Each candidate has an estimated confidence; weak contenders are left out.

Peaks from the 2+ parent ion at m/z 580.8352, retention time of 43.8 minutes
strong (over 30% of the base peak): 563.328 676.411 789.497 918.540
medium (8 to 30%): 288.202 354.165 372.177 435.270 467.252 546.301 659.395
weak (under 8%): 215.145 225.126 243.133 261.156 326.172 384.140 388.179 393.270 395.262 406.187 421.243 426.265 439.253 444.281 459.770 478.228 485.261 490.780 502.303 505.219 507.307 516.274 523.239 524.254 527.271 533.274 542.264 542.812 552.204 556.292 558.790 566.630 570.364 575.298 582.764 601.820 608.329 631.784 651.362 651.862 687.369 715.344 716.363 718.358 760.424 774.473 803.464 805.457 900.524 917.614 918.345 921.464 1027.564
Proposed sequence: ELELLQFIR (99%)
Modified residues: none | Calculated monoisotopic mass: 1159.6601 Da | Intensity explained: 73% | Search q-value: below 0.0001 | Observed mass: 1159.656 Da | Residues the ladder does not order: E1-L2, I8-R9
Fragment annotation: 676.411 -> y5+ | 563.328 -> y4+ | 918.540 -> y7+ | 789.497 -> y6+ | 435.270 -> y3+ | 354.165 -> b3-H2O+ | 467.252 -> b4-H2O+ | 288.202 -> y2+ | 546.301 -> y4-NH3+ | 372.177 -> b3+ | 485.261 -> b4+ | 900.524 -> y7-H2O+ | 243.133 -> b2+ | 225.126 -> b2-H2O+ | 502.303 -> int LLQF | 507.307 -> y8-H2O++ | 459.770 -> y7++

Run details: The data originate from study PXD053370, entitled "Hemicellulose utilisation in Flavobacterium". In terms of species, the sample is from Flavobacterium sp. F52. Sample details: material: whole cells; medium: minimal A medium with glucose. The proteins were cleaved with trypsin. Which instrument? Orbitrap Fusion.